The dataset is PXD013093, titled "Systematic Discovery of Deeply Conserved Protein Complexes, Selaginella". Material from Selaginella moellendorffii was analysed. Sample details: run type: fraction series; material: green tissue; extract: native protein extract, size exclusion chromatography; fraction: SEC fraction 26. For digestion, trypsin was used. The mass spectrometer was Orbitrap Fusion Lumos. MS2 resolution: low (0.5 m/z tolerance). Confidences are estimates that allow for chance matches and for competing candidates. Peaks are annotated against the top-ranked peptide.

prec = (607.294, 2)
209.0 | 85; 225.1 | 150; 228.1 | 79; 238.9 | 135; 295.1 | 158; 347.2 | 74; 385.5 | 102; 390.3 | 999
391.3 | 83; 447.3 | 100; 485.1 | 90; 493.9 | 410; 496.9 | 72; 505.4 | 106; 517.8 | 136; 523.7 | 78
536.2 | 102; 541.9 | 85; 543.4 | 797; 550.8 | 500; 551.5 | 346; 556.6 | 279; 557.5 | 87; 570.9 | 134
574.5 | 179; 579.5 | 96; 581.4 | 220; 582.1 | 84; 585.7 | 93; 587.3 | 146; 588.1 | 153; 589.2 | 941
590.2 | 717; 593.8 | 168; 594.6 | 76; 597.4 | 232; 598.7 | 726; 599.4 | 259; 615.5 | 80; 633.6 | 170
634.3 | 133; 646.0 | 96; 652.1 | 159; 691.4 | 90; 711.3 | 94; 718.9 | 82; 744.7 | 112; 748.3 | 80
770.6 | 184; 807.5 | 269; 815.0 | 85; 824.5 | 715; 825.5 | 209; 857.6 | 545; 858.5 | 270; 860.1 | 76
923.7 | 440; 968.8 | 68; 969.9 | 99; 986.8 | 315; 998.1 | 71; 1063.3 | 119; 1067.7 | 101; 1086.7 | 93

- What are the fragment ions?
  390.3 y(4), 505.4 y(5), 633.6 y(6), 770.6 y(7), 857.6 y(8), 986.8 y(9), 493.9 y(9)++, 550.8 y(10)++, 228.1 b(2), 581.4 b(5), 824.5 b(7), 923.7 b(8), 1067.7 b(10), 615.5 y(6)-H2O, 968.8 y(9)-H2O, 691.4 b(6)-H2O, 807.5 b(7)-NH3, 598.7 prec-H2O++, 391.3 y(4) isotope, 825.5 b(7) isotope, 858.5 y(8) isotope

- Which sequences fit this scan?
    INESHQDVGSK | 99%

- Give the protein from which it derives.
  phosphoglucomutase (alpha-D-glucose-1,6-bisphosphate-dependent) (SELMODRAFT_118454, D8SJK1), residues 432 to 442 (not unique: other genes encoding it, 1).

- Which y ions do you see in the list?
  y4, y5, y6, y7, y8, y9 and y10.

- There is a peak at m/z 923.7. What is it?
  m/z 923.7, ion b(8), the first 8 residues (INESHQDV), charge 1+.